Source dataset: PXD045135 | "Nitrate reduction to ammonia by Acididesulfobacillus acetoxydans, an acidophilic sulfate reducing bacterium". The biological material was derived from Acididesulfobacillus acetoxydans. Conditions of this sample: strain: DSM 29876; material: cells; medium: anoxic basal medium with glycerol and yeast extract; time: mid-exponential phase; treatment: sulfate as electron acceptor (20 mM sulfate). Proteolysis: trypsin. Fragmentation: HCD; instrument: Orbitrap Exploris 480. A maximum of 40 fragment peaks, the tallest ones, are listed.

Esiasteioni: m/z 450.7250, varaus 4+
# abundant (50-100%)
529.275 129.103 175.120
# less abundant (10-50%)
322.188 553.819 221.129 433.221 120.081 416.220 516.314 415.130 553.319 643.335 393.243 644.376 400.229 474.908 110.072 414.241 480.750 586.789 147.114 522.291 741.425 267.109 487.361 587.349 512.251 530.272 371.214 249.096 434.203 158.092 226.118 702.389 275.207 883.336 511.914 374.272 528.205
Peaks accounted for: 175.120 = y1 +R; 480.750 = y8++; 529.275 = y9++ +P; 586.789 = y10++ +D; 643.335 = y11++ +I; 474.908 = y12+++ +H; 158.092 = y1-NH3; 221.129 = a2; 110.072 = Imm-H; 120.081 = Imm-F
Best candidate: TFEHIDPETVGNERR (prob. 99%)
Elemental formula: C76H118N24O27
Theoretical neutral mass: 1798.8598 Da
Precursor error: +6.1 ppm
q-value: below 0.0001
From protein: Citramalate synthase (DEACI_0065, A0A8S0VVG6)
Organism: Acididesulfobacillus acetoxydans
Residues the ladder does not order: T1-E3, E8-R14